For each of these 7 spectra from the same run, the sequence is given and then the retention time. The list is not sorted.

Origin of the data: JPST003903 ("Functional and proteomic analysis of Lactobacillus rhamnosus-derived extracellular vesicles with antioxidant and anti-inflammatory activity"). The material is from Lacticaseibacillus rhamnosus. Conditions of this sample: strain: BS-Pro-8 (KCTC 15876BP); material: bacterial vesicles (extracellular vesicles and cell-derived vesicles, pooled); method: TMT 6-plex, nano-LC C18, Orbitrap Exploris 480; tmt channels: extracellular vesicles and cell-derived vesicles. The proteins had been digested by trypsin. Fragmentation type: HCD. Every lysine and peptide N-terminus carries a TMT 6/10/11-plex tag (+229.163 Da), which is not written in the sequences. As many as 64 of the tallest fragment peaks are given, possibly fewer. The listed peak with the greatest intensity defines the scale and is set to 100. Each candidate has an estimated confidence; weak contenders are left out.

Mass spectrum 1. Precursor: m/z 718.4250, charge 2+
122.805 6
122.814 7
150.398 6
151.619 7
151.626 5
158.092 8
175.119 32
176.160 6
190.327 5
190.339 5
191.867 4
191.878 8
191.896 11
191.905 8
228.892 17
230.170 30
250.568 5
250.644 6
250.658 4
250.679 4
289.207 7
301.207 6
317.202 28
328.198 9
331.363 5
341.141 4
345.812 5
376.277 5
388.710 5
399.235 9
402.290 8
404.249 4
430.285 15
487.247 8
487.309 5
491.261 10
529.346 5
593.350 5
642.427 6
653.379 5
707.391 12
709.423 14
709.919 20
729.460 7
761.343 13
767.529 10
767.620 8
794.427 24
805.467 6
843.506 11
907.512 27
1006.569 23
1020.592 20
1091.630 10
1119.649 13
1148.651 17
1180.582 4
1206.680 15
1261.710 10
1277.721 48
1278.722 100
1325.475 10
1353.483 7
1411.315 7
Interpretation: SIYNSLLAGIR
ID confidence: 0.99
Matched peaks:
122.805 6 [?]
122.814 7 [?]
150.398 6 [?]
151.619 7 [?]
151.626 5 [?]
158.092 8 [y1-NH3]
175.119 32 [y1]
176.160 6 [?]
190.327 5 [?]
190.339 5 [?]
191.867 4 [?]
191.878 8 [?]
191.896 11 [?]
191.905 8 [?]
228.892 17 [?]
230.170 30 [tag ion]
250.568 5 [?]
250.644 6 [?]
250.658 4 [?]
250.679 4 [?]
289.207 7 [a1]
301.207 6 [?]
317.202 28 [b1]
328.198 9 [y3-NH3]
331.363 5 [?]
341.141 4 [?]
345.812 5 [?]
376.277 5 [?]
388.710 5 [?]
399.235 9 [y4-NH3]
402.290 8 [a2]
404.249 4 [?]
430.285 15 [b2]
487.247 8 [?]
487.309 5 [?]
491.261 10 [?]
529.346 5 [y5]
593.350 5 [b3]
642.427 6 [y6]
653.379 5 [?]
707.391 12 [b4]
709.423 14 [precursor-H2O 2+]
709.919 20 [precursor-NH3 2+]
729.460 7 [y7]
761.343 13 [?]
767.529 10 [?]
767.620 8 [?]
794.427 24 [b5]
805.467 6 [?]
843.506 11 [y8]
907.512 27 [b6]
1006.569 23 [y9]
1020.592 20 [b7]
1091.630 10 [b8]
1119.649 13 [y10]
1148.651 17 [b9]
1180.582 4 [?]
1206.680 15 [?]
1261.710 10 [?]
1277.721 48 [?]
1278.722 100 [?]
1325.475 10 [?]
1353.483 7 [?]
1411.315 7 [?]
RT: 129.4 min

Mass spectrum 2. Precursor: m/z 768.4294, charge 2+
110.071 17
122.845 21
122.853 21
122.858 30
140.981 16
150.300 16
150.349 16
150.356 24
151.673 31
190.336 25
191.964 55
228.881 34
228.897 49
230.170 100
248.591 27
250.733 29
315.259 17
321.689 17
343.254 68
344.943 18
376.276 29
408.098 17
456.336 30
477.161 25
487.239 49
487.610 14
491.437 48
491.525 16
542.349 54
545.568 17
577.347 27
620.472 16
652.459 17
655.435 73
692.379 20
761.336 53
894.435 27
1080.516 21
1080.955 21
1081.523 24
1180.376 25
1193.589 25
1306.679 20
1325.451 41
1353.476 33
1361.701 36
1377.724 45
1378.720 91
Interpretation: LLWSDDNSK
ID confidence: 0.99
Matched peaks:
110.071 17 [?]
122.845 21 [?]
122.853 21 [?]
122.858 30 [?]
140.981 16 [?]
150.300 16 [?]
150.349 16 [?]
150.356 24 [?]
151.673 31 [?]
190.336 25 [?]
191.964 55 [?]
228.881 34 [?]
228.897 49 [?]
230.170 100 [tag ion]
248.591 27 [?]
250.733 29 [?]
315.259 17 [a1]
321.689 17 [?]
343.254 68 [b1]
344.943 18 [?]
376.276 29 [y1]
408.098 17 [?]
456.336 30 [b2]
477.161 25 [?]
487.239 49 [?]
487.610 14 [?]
491.437 48 [?]
491.525 16 [?]
542.349 54 [?]
545.568 17 [?]
577.347 27 [y3]
620.472 16 [?]
652.459 17 [?]
655.435 73 [?]
692.379 20 [y4]
761.336 53 [?]
894.435 27 [y6]
1080.516 21 [y7]
1080.955 21 [?]
1081.523 24 [y7 M+1]
1180.376 25 [?]
1193.589 25 [y8]
1306.679 20 [?]
1325.451 41 [?]
1353.476 33 [?]
1361.701 36 [?]
1377.724 45 [?]
1378.720 91 [?]
RT: 107.8 min

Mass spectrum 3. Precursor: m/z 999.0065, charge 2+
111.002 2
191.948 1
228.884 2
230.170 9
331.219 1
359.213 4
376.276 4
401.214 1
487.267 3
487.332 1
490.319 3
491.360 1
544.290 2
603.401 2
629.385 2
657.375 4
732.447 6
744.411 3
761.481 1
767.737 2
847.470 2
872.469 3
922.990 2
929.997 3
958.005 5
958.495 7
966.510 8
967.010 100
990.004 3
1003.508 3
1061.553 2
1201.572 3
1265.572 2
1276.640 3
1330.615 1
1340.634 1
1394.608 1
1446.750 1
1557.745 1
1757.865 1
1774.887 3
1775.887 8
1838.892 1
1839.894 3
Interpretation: EQGLSQMM[+15.9949]DELNK
ID confidence: 0.95
Other possibilities: EQGLSQM[+15.9949]MDELNK [0.05]
Positional isomers that this scan does not fully resolve.
Matched peaks (first sequence):
111.002 2 [?]
191.948 1 [?]
228.884 2 [?]
230.170 9 [tag ion]
331.219 1 [a1]
359.213 4 [b1]
376.276 4 [y1]
401.214 1 [?]
487.267 3 [b2]
487.332 1 [?]
490.319 3 [y2]
491.360 1 [?]
544.290 2 [b3]
603.401 2 [y3]
629.385 2 [a4]
657.375 4 [b4]
732.447 6 [y4]
744.411 3 [b5]
761.481 1 [?]
767.737 2 [?]
847.470 2 [y5]
872.469 3 [b6]
922.990 2 [?]
929.997 3 [?]
958.005 5 [?]
958.495 7 [?]
966.510 8 [?]
967.010 100 [precursor-CH4SO 2+]
990.004 3 [precursor-H2O 2+]
1003.508 3 [b7]
1061.553 2 [y7-CH4SO]
1201.572 3 [b9-CH4SO]
1265.572 2 [b9]
1276.640 3 [y9-CH4SO]
1330.615 1 [b10-CH4SO]
1340.634 1 [y9]
1394.608 1 [b10]
1446.750 1 [y11-CH4SO]
1557.745 1 [b12-CH4SO]
1757.865 1 [?]
1774.887 3 [?]
1775.887 8 [?]
1838.892 1 [?]
1839.894 3 [?]
RT: 97.8 min

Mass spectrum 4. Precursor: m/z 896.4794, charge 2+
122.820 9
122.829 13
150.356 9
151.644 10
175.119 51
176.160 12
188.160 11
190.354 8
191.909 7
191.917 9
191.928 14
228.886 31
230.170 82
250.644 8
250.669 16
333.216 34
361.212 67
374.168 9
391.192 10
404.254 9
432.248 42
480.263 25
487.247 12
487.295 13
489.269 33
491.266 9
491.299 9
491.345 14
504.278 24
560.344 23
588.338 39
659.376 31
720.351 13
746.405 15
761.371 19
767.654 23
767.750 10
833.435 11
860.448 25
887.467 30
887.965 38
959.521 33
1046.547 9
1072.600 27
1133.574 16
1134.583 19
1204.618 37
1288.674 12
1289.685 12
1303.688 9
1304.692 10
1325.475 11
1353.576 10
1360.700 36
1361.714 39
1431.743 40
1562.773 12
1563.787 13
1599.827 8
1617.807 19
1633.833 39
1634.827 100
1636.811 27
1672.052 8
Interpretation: MAGVASNVISEISER
ID confidence: 0.99
Matched peaks:
122.820 9 [?]
122.829 13 [?]
150.356 9 [?]
151.644 10 [?]
175.119 51 [y1]
176.160 12 [?]
188.160 11 [?]
190.354 8 [?]
191.909 7 [?]
191.917 9 [?]
191.928 14 [?]
228.886 31 [?]
230.170 82 [tag ion]
250.644 8 [?]
250.669 16 [?]
333.216 34 [a1]
361.212 67 [b1]
374.168 9 [y3-NH3]
391.192 10 [y3]
404.254 9 [a2]
432.248 42 [b2]
480.263 25 [?]
487.247 12 [y4-NH3]
487.295 13 [?]
489.269 33 [b3]
491.266 9 [?]
491.299 9 [?]
491.345 14 [?]
504.278 24 [y4]
560.344 23 [a4]
588.338 39 [b4]
659.376 31 [b5]
720.351 13 [y6]
746.405 15 [b6]
761.371 19 [?]
767.654 23 [?]
767.750 10 [?]
833.435 11 [y7]
860.448 25 [b7]
887.467 30 [precursor-H2O 2+]
887.965 38 [precursor-NH3 2+]
959.521 33 [b8]
1046.547 9 [y9]
1072.600 27 [b9]
1133.574 16 [y10]
1134.583 19 [y10 M+1]
1204.618 37 [y11]
1288.674 12 [b11]
1289.685 12 [b11 M+1]
1303.688 9 [y12]
1304.692 10 [y12 M+1]
1325.475 11 [?]
1353.576 10 [?]
1360.700 36 [y13]
1361.714 39 [y13 M+1]
1431.743 40 [y14]
1562.773 12 [?]
1563.787 13 [?]
1599.827 8 [b14-H2O]
1617.807 19 [?]
1633.833 39 [?]
1634.827 100 [?]
1636.811 27 [?]
1672.052 8 [?]
RT: 131.1 min

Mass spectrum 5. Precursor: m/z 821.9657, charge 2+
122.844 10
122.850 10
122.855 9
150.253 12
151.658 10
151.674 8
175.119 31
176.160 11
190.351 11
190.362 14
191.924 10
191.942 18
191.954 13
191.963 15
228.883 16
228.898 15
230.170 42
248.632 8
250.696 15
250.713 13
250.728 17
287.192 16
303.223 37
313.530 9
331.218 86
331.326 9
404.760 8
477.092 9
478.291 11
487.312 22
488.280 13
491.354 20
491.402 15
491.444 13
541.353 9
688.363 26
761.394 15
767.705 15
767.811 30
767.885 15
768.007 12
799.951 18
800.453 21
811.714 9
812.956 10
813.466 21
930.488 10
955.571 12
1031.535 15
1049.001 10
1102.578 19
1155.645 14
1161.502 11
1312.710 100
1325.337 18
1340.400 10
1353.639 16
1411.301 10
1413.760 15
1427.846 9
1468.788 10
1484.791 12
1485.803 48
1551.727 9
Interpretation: TPLATLEAEIAER
ID confidence: 0.99
Matched peaks:
122.844 10 [?]
122.850 10 [?]
122.855 9 [?]
150.253 12 [?]
151.658 10 [?]
151.674 8 [?]
175.119 31 [y1]
176.160 11 [?]
190.351 11 [?]
190.362 14 [?]
191.924 10 [?]
191.942 18 [?]
191.954 13 [?]
191.963 15 [?]
228.883 16 [?]
228.898 15 [?]
230.170 42 [tag ion]
248.632 8 [?]
250.696 15 [?]
250.713 13 [?]
250.728 17 [?]
287.192 16 [?]
303.223 37 [a1]
313.530 9 [?]
331.218 86 [b1]
331.326 9 [?]
404.760 8 [?]
477.092 9 [?]
478.291 11 [?]
487.312 22 [?]
488.280 13 [y4]
491.354 20 [?]
491.402 15 [?]
491.444 13 [?]
541.353 9 [b3]
688.363 26 [y6]
761.394 15 [?]
767.705 15 [?]
767.811 30 [?]
767.885 15 [?]
768.007 12 [?]
799.951 18 [?]
800.453 21 [?]
811.714 9 [?]
812.956 10 [precursor-H2O 2+]
813.466 21 [?]
930.488 10 [y8]
955.571 12 [b7]
1031.535 15 [y9]
1049.001 10 [?]
1102.578 19 [y10]
1155.645 14 [b9]
1161.502 11 [?]
1312.710 100 [y12]
1325.337 18 [?]
1340.400 10 [?]
1353.639 16 [?]
1411.301 10 [?]
1413.760 15 [?]
1427.846 9 [?]
1468.788 10 [?]
1484.791 12 [?]
1485.803 48 [?]
1551.727 9 [?]
RT: 138.3 min

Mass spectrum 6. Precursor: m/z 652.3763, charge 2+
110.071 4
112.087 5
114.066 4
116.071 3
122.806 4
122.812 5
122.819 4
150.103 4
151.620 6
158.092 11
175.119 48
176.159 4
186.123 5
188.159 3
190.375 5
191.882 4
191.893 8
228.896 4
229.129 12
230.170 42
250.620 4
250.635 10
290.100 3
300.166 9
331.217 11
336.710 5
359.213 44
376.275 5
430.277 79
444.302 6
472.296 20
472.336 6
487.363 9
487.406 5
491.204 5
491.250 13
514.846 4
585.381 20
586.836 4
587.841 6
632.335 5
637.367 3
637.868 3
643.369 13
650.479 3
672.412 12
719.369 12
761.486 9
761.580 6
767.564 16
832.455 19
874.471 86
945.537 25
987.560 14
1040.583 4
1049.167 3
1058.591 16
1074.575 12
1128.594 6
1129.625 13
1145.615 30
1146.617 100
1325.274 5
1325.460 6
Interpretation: EILSSDLAAR
ID confidence: 0.99
Matched peaks:
110.071 4 [?]
112.087 5 [imm R-NH3]
114.066 4 [?]
116.071 3 [?]
122.806 4 [?]
122.812 5 [?]
122.819 4 [?]
150.103 4 [?]
151.620 6 [?]
158.092 11 [y1-NH3]
175.119 48 [y1]
176.159 4 [?]
186.123 5 [?]
188.159 3 [?]
190.375 5 [?]
191.882 4 [?]
191.893 8 [?]
228.896 4 [?]
229.129 12 [y2-NH3]
230.170 42 [tag ion]
250.620 4 [?]
250.635 10 [?]
290.100 3 [internal SSD]
300.166 9 [y3-NH3]
331.217 11 [a1]
336.710 5 [?]
359.213 44 [b1]
376.275 5 [?]
430.277 79 [y4]
444.302 6 [a2]
472.296 20 [b2]
472.336 6 [?]
487.363 9 [?]
487.406 5 [?]
491.204 5 [?]
491.250 13 [?]
514.846 4 [?]
585.381 20 [b3]
586.836 4 [?]
587.841 6 [?]
632.335 5 [y6]
637.367 3 [?]
637.868 3 [?]
643.369 13 [precursor-H2O 2+]
650.479 3 [?]
672.412 12 [b4]
719.369 12 [y7]
761.486 9 [?]
761.580 6 [?]
767.564 16 [?]
832.455 19 [y8]
874.471 86 [b6]
945.537 25 [y9]
987.560 14 [b7]
1040.583 4 [b8-H2O]
1049.167 3 [?]
1058.591 16 [b8]
1074.575 12 [?]
1128.594 6 [?]
1129.625 13 [b9]
1145.615 30 [?]
1146.617 100 [?]
1325.274 5 [?]
1325.460 6 [?]
RT: 85.1 min

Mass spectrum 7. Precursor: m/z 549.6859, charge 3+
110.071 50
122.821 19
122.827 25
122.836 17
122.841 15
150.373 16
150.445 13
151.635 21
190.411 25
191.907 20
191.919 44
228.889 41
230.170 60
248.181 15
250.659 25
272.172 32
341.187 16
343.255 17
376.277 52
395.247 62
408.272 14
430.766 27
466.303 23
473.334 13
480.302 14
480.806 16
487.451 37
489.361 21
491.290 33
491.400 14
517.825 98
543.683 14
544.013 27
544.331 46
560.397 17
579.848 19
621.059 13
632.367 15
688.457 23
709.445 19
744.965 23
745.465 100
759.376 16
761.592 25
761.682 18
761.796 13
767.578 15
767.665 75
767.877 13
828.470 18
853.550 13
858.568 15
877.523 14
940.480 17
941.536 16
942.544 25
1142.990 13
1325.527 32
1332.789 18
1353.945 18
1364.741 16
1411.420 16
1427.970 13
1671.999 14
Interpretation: SKDAVQALK
ID confidence: 0.99
Matched peaks:
110.071 50 [?]
122.821 19 [?]
122.827 25 [?]
122.836 17 [?]
122.841 15 [?]
150.373 16 [?]
150.445 13 [?]
151.635 21 [?]
190.411 25 [?]
191.907 20 [?]
191.919 44 [?]
228.889 41 [?]
230.170 60 [tag ion]
248.181 15 [?]
250.659 25 [?]
272.172 32 [?]
341.187 16 [?]
343.255 17 [?]
376.277 52 [y1]
395.247 62 [b3 2+]
408.272 14 [?]
430.766 27 [b4 2+]
466.303 23 [?]
473.334 13 [?]
480.302 14 [b5 2+]
480.806 16 [b5 2+ M+1]
487.451 37 [?]
489.361 21 [y2]
491.290 33 [?]
491.400 14 [?]
517.825 98 [?]
543.683 14 [precursor-H2O 3+]
544.013 27 [precursor-NH3 3+]
544.331 46 [b6 2+]
560.397 17 [y3]
579.848 19 [b7 2+]
621.059 13 [?]
632.367 15 [?]
688.457 23 [y4]
709.445 19 [?]
744.965 23 [?]
745.465 100 [?]
759.376 16 [?]
761.592 25 [?]
761.682 18 [?]
761.796 13 [?]
767.578 15 [?]
767.665 75 [?]
767.877 13 [?]
828.470 18 [?]
853.550 13 [?]
858.568 15 [y6]
877.523 14 [?]
940.480 17 [?]
941.536 16 [?]
942.544 25 [?]
1142.990 13 [?]
1325.527 32 [?]
1332.789 18 [?]
1353.945 18 [?]
1364.741 16 [?]
1411.420 16 [?]
1427.970 13 [?]
1671.999 14 [?]
RT: 67.8 min